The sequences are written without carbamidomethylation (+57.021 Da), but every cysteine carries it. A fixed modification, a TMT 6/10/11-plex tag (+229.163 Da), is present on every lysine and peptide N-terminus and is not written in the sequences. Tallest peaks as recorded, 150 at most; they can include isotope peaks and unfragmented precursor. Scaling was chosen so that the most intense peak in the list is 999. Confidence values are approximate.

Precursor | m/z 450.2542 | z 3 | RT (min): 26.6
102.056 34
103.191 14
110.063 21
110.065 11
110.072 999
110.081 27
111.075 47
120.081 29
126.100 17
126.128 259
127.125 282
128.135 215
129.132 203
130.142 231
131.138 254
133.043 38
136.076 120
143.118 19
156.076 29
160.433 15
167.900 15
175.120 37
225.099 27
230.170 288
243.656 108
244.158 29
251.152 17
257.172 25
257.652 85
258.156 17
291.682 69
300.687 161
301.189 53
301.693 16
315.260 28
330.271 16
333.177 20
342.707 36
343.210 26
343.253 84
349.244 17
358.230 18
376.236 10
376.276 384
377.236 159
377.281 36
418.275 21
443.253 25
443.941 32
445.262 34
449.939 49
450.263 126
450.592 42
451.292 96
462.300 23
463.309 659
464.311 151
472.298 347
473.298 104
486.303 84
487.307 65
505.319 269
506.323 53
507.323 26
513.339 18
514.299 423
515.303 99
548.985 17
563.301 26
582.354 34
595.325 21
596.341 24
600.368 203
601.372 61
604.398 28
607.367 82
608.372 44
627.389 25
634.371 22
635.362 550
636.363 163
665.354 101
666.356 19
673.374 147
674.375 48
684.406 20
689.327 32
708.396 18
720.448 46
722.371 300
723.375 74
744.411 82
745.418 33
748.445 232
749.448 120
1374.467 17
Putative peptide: FHIGCEK, high
Modifications: only the fixed ones
Calculated monoisotopic mass: 1347.7375 Da
Matched intensity: 52%
Bond coverage: 6 of 6
Species: Rattus norvegicus
Stretches of unproven order: none
Ion assignments: 110.072: Imm-H | 514.299: b2 | 376.276: y1 | 722.371: y4 | 230.170: cleaved tag | 127.125: tag reporter | 505.319: y2 | 126.128: tag reporter | 131.138: tag reporter | 130.142: tag reporter | 128.135: tag reporter | 129.132: tag reporter | 377.236: b1 | 665.354: y3 | 515.303: b2 M+1 | 257.652: b2²⁺ | 486.303: a2 | 723.375: y4 M+1 | 487.307: y2-H2O | 506.323: y2 M+1 | 111.075: Imm-H M+1 | 133.043: Imm-C(cam) | 342.707: b4²⁺ | 377.281: y1 M+1 | 102.056: Imm-E | 120.081: Imm-F | 507.323: y2 M+2 | 343.210: b4²⁺ M+1 | 627.389: b3 | 684.406: b4 | 333.177: y3²⁺ | 666.356: y3 M+1 | 258.156: b2²⁺ M+1 | 251.152: int. HI | 349.244: a1

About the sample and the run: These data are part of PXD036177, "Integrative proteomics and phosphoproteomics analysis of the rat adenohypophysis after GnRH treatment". Species sampled: Rattus norvegicus. The protease used was trypsin. Mass spectrometer Q Exactive HF, fragmentation HCD.